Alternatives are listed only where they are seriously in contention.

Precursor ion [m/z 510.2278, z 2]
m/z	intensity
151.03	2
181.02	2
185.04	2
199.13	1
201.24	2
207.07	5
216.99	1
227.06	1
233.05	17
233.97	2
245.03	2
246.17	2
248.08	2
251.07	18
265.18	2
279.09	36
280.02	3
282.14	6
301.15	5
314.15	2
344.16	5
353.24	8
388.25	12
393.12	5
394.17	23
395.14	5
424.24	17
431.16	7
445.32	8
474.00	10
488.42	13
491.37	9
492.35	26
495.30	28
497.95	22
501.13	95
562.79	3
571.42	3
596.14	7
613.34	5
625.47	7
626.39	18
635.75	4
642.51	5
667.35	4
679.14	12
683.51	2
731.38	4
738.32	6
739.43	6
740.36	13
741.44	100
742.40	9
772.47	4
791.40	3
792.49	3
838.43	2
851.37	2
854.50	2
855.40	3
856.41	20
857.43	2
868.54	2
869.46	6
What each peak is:
m/z 282.14: y2 +MK(+4.03)
m/z 353.24: y3 +A
m/z 424.24: y4 +A
m/z 495.30: y5 +A
m/z 626.39: y6 +M
m/z 741.44: y7 +D
m/z 856.41: y8 +D
m/z 279.09: b2 +YD
m/z 394.17: b3 +D
m/z 596.14: b5 +MA
m/z 667.35: b6 +A
m/z 738.32: b7 +A
m/z 869.46: b8 +M
m/z 265.18: y2-NH3
m/z 838.43: y8-H2O
m/z 851.37: b8-H2O
m/z 251.07: a2
m/z 501.13: prec-H2O²⁺
m/z 395.14: b3+i
m/z 742.40: y7+i
m/z 857.43: y8+i
Top hit: YDDMAAAMK(+4.03) - very strong
Modified residues: a SILAC label on K9 | Calculated mass: 1018.4402 Da | Precursor error: +0.9 ppm | Matched intensity: 63% | Cleavages seen: 8 of 8 | Order taken from the database: none

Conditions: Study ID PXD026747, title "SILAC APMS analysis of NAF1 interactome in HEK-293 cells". Sample origin: Homo sapiens. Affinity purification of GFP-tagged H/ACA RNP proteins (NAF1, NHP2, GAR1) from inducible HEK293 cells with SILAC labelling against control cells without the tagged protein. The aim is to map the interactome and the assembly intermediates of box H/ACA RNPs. Sample conditions: strain: Flp-In T-REx 293; material: cells; time: 3 h induction. Digest: trypsin. Instrument | LTQ Orbitrap Elite. MS2 resolution: low (0.5 m/z tolerance).